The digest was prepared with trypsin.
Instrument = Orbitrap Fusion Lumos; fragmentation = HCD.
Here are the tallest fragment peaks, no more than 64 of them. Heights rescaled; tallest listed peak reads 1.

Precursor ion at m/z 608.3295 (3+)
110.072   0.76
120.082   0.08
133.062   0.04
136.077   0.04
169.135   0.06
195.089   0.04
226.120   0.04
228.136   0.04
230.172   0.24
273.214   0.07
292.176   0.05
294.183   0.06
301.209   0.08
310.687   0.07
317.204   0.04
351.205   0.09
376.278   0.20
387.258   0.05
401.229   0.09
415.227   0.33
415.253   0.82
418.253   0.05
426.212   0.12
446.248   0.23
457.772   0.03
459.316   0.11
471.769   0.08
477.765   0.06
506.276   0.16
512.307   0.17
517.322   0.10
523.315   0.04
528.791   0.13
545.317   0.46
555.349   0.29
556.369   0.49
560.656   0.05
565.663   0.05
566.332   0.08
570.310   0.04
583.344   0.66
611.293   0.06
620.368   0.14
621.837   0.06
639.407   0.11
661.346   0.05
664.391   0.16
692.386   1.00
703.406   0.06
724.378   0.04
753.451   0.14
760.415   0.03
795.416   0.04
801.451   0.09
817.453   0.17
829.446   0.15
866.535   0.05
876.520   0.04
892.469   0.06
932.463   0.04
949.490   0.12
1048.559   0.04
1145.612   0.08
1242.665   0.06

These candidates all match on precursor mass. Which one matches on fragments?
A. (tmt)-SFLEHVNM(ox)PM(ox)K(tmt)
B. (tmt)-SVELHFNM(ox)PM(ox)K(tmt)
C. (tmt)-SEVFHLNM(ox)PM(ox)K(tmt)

Answer C: (tmt)-SEVFHLNM(ox)PM(ox)K(tmt). Matched ions (b and y): 7 for A, 8 for B and 12 for C.

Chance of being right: 99%
Ions assigned: 376.278 y(1)+ | 523.315 y(2)+ | 620.368 y(3)+ | 310.687 y(3)++ | 317.204 b(1)+ | 446.248 b(2)+ | 545.317 b(3)+ | 692.386 b(4)+ | 829.446 b(5)+ | 415.227 b(5)++ | 471.769 b(6)++ | 528.791 b(7)++ | 459.316 y(2)-CH4SO+ | 556.369 y(3)-CH4SO+ | 703.406 y(4)-CH4SO+ | 817.453 y(5)-CH4SO+ | 418.253 a(2)+ | 517.322 a(3)+ | 664.391 a(4)+ | 801.451 a(5)+ | 228.136 int LN | 110.072 immonium H | 120.082 immonium F | 230.172 whole tag